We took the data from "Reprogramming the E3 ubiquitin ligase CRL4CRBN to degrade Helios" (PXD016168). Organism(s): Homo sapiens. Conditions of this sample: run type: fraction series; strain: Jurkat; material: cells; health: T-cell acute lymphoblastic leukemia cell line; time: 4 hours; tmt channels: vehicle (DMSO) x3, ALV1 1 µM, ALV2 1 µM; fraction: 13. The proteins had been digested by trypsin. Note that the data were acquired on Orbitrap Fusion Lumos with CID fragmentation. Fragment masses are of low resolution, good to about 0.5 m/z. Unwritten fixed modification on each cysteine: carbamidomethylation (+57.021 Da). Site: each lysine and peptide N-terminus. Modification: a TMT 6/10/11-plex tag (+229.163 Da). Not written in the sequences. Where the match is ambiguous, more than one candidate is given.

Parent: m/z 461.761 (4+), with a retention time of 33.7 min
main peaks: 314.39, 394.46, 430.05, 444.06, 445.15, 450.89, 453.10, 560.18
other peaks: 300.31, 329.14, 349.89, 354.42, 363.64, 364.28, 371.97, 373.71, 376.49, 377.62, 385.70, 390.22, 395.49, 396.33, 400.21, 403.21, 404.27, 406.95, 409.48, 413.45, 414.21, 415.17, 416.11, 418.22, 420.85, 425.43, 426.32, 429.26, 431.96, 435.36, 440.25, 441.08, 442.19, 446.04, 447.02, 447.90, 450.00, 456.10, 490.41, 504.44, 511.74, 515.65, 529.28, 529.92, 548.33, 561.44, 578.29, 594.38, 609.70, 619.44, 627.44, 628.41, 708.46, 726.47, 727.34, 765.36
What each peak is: [(560.18, "y8^2"), (314.39, "b3^2"), (394.46, "y5^2"), (409.48, "b9^3"), (447.90, "b10^3"), (609.70, "y9^2"), (578.29, "b8^2"), (376.49, "y1"), (619.44, "y3"), (627.44, "b3"), (504.44, "y2"), (377.62, "y1 M+1"), (490.41, "b2")]
Best candidate: YPHVPPHPADQK (very strong)
Modified residues: only the fixed ones
Chemical formula: C80[13C]8H132N20[15N]2O21
Intensity explained: 36%
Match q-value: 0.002